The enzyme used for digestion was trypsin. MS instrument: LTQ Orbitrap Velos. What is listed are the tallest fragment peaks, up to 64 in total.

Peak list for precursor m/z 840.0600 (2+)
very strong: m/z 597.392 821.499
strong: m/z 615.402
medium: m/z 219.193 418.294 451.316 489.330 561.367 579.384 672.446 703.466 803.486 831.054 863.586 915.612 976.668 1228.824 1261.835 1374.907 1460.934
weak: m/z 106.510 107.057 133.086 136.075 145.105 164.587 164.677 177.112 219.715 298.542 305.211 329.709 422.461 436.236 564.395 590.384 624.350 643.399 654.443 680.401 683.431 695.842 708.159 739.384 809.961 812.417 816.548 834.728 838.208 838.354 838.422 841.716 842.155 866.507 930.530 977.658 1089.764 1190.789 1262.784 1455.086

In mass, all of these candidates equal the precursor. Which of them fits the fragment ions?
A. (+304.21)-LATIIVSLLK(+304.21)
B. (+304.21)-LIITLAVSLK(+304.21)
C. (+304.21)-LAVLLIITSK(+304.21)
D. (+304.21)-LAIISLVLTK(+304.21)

A, which is (+304.21)-LATIIVSLLK(+304.21).

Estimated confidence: fairly high
Fragment assignments: {"451.316": "y1", "564.395": "y2", "863.586": "y5", "976.668": "y6", "1089.764": "y7", "1190.789": "y8", "1261.835": "y9", "418.294": "b1", "489.330": "b2", "590.384": "b3", "703.466": "b4", "816.548": "b5", "915.612": "b6", "1228.824": "b9", "831.054": "precursor-H2O²⁺", "305.211": "tag ion"}